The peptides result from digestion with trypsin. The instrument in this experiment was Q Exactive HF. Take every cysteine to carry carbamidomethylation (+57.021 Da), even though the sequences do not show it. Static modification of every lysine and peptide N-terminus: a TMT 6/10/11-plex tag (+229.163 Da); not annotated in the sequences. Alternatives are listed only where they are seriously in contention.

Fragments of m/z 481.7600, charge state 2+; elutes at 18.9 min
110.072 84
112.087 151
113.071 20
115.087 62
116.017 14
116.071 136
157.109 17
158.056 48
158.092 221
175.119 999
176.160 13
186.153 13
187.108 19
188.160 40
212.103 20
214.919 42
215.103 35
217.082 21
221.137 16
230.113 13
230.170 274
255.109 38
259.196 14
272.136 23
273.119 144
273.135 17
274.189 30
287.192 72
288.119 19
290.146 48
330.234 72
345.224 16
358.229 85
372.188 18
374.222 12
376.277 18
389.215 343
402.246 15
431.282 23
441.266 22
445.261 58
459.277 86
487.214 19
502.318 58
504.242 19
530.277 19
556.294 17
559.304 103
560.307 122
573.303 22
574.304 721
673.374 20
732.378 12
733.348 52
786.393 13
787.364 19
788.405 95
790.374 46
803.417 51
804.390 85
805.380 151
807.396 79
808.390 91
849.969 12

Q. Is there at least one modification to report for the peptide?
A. No, nothing to report.

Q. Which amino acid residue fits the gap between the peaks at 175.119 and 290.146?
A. Gap of 115.027 observed, consistent with residue mass 115.027 for aspartate (D).

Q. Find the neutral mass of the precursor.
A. 961.505 Da, obtained as 2 × (m/z − 1.00728).

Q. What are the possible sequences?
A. GATDVDR
Assignment confidence: 99%

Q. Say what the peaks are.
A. 112.087 -> Imm-R-NH3, 157.109 -> y1-H2O, 158.092 -> y1-NH3, 175.119 -> y1, 187.108 -> int DV-CO, 215.103 -> int DV, 217.082 -> int TD, 230.170 -> cleaved tag, 259.196 -> a1, 272.136 -> y2-H2O, 273.119 -> y2-NH3, 287.192 -> b1, 288.119 -> int ATD, 290.146 -> y2, 330.234 -> a2, 358.229 -> b2, 372.188 -> y3-NH3, 389.215 -> y3, 431.282 -> a3, 441.266 -> b3-H2O, 459.277 -> b3, 487.214 -> y4-NH3, 504.242 -> y4, 556.294 -> b4-H2O, 574.304 -> b4, 673.374 -> b5, 788.405 -> b6